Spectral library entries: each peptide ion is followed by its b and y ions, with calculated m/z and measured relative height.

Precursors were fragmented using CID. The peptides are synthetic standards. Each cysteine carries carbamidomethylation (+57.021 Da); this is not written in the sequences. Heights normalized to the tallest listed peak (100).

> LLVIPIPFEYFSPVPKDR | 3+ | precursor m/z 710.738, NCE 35
209.624 | 0.03 y(3)²⁺
227.175 | 11.99 b(2)
290.146 | 0.05 y(2)
307.685 | 0.01 y(5)²⁺
326.244 | 22.79 b(3)
356.211 | 0.07 y(6)²⁺
399.727 | 0.04 y(7)²⁺
418.241 | 0.01 y(3)
439.328 | 15.41 b(4)
473.261 | 0.03 y(8)²⁺
515.294 | 0.55 y(4)
536.381 | 0.48 b(5)
554.793 | 0.13 y(9)²⁺
614.362 | 0.03 y(5)
619.314 | 0.03 y(10)²⁺
649.465 | 0.51 b(6)
711.415 | 0.01 y(6)
741.375 | 2.80 y(12)²⁺
797.917 | 1.38 y(13)²⁺
798.447 | 1.20 y(7)
846.443 | 100.00 y(14)²⁺
893.586 | 0.01 b(8)
902.985 | 54.10 y(15)²⁺
945.515 | 0.12 y(8)
952.519 | 48.02 y(16)²⁺
978.548 | 0.09 b(17)²⁺
1009.062 | 1.80 y(17)²⁺
1022.628 | 0.03 b(9)
1108.579 | 0.10 y(9)
1185.692 | 0.03 b(10)
1237.621 | 0.01 y(10)
1384.690 | 0.02 y(11)
1419.792 | 0.02 b(12)
1481.742 | 0.14 y(12)
1594.826 | 0.02 y(13)
1615.913 | 0.02 b(14)
1691.879 | 0.03 y(14)

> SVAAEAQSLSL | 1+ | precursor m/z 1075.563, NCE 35
329.182 | 2.99 b(4)
332.218 | 0.08 y(3)
419.250 | 0.58 y(4)
458.225 | 4.93 b(5)
529.262 | 14.93 b(6)
547.309 | 10.76 y(5)
618.346 | 9.48 y(6)
657.320 | 21.64 b(7)
744.352 | 28.49 b(8)
747.388 | 4.21 y(7)
818.425 | 7.35 y(8)
857.436 | 100.00 b(9)
889.463 | 11.35 y(9)
944.468 | 74.37 b(10)

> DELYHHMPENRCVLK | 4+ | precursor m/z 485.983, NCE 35
147.113 | 4.52 y(1)
180.136 | 0.54 y(3)²⁺
245.077 | 23.57 b(2)
260.152 | 2.24 y(4)²⁺
260.197 | 2.24 y(2)
263.818 | 0.40 y(6)³⁺
265.786 | 1.00 b(6)³⁺
306.832 | 1.38 y(7)³⁺
309.466 | 0.93 b(7)³⁺
338.202 | 3.55 y(5)²⁺
339.183 | 8.36 y(8)³⁺
358.161 | 6.37 b(3)
359.265 | 3.45 y(3)
384.831 | 81.35 b(9)³⁺
395.224 | 22.53 y(6)²⁺
398.175 | 5.15 b(6)²⁺
428.550 | 100.00 y(10)³⁺
459.745 | 10.29 y(7)²⁺
463.695 | 7.91 b(7)²⁺
474.236 | 52.10 y(11)³⁺
508.271 | 22.46 y(8)²⁺
512.221 | 1.72 b(8)²⁺
519.296 | 1.45 y(4)
521.224 | 1.44 b(4)
528.222 | 26.34 b(12)³⁺
528.591 | 26.34 y(12)³⁺
561.245 | 10.39 b(13)³⁺
573.792 | 9.34 y(9)²⁺
576.743 | 10.06 b(9)²⁺
598.940 | 12.70 b(14)³⁺
609.299 | 7.40 y(14)³⁺
633.764 | 5.73 b(10)²⁺
642.321 | 19.74 y(10)²⁺
658.283 | 1.97 b(5)
675.397 | 1.76 y(5)
710.850 | 4.61 y(11)²⁺
789.440 | 1.11 y(6)
791.830 | 0.31 b(12)²⁺
792.382 | 1.00 y(12)²⁺
795.342 | 3.39 b(6)
841.364 | 5.75 b(13)²⁺
848.924 | 0.09 y(13)²⁺
913.445 | 0.04 y(14)²⁺
926.383 | 1.05 b(7)
1015.535 | 0.93 y(8)
1023.435 | 0.11 b(8)
1146.576 | 0.12 y(9)

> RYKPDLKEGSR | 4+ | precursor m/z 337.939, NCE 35
131.579 | 0.41 y(2)²⁺
150.094 | 0.10 b(3)³⁺
160.090 | 0.83 y(3)²⁺
175.119 | 9.12 y(1)
192.775 | 0.10 y(5)³⁺
224.611 | 3.13 y(4)²⁺
224.637 | 3.13 b(3)²⁺
262.151 | 9.83 y(2)
268.812 | 0.49 y(7)³⁺
273.163 | 8.03 b(4)²⁺
288.659 | 6.54 y(5)²⁺
301.163 | 100.00 y(8)³⁺
301.180 | 100.00 b(7)³⁺
319.172 | 44.29 y(3)
320.172 | 42.36 b(2)
330.677 | 27.05 b(5)²⁺
344.194 | 5.62 b(8)³⁺
345.201 | 26.64 y(6)²⁺
363.201 | 4.57 b(9)³⁺
387.219 | 13.42 b(6)²⁺
392.212 | 2.27 b(10)³⁺
398.216 | 9.31 y(10)³⁺
402.714 | 15.23 y(7)²⁺
448.215 | 60.60 y(4)
448.267 | 60.60 b(3)
451.241 | 92.38 y(8)²⁺
451.266 | 92.38 b(7)²⁺
515.288 | 1.39 y(9)²⁺
544.298 | 0.11 b(9)²⁺
545.319 | 1.60 b(4)
576.310 | 4.42 y(5)
596.820 | 0.28 y(10)²⁺
660.346 | 2.15 b(5)
689.394 | 2.63 y(6)
773.430 | 0.60 b(6)
804.421 | 0.07 y(7)
901.474 | 0.03 y(8)
901.525 | 0.03 b(7)

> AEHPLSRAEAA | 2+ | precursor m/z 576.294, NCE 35
201.087 | 0.65 b(2)
259.140 | 0.07 y(5)²⁺
274.645 | 0.21 b(5)²⁺
290.135 | 0.28 y(3)
318.161 | 0.09 b(6)²⁺
338.146 | 38.99 b(3)
361.172 | 0.08 y(4)
396.212 | 3.70 b(7)²⁺
407.725 | 8.47 y(8)²⁺
431.730 | 3.97 b(8)²⁺
435.199 | 0.65 b(4)
476.254 | 66.06 y(9)²⁺
496.251 | 31.27 b(9)²⁺
517.273 | 2.53 y(5)
531.770 | 44.68 b(10)²⁺
540.775 | 5.09 y(10)²⁺
548.283 | 4.34 b(5)
604.305 | 5.82 y(6)
635.315 | 0.64 b(6)
717.389 | 5.05 y(7)
791.416 | 2.13 b(7)
814.442 | 100.00 y(8)
862.453 | 1.63 b(8)
951.501 | 3.09 y(9)
991.496 | 2.83 b(9)

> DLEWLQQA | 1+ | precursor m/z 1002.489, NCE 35
346.172 | 5.26 y(3)
358.161 | 2.36 b(3)
459.256 | 7.01 y(4)
544.240 | 14.60 b(4)
645.336 | 16.61 y(5)
657.324 | 50.93 b(5)
774.378 | 6.34 y(6)
785.383 | 52.78 b(6)
887.462 | 1.17 y(7)
913.441 | 100.00 b(7)

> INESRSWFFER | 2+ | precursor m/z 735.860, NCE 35
228.134 | 2.01 b(2)
304.162 | 4.26 y(2)
344.175 | 2.95 b(6)²⁺
357.177 | 3.02 b(3)
392.692 | 1.46 y(5)²⁺
436.208 | 3.43 y(6)²⁺
437.214 | 2.40 b(7)²⁺
444.209 | 1.79 b(4)
451.230 | 10.74 y(3)
510.749 | 3.92 b(8)²⁺
514.259 | 4.45 y(7)²⁺
557.775 | 100.00 y(8)²⁺
584.283 | 4.15 b(9)²⁺
598.298 | 15.23 y(4)
600.310 | 13.93 b(5)
622.296 | 16.06 y(9)²⁺
648.804 | 6.92 b(10)²⁺
679.318 | 33.42 y(10)²⁺
687.342 | 6.51 b(6)
784.378 | 13.71 y(5)
871.410 | 50.73 y(6)
873.421 | 11.36 b(7)
1020.490 | 21.31 b(8)
1027.511 | 2.22 y(7)
1114.543 | 2.69 y(8)
1167.558 | 10.93 b(9)
1243.585 | 0.45 y(9)
1296.601 | 58.79 b(10)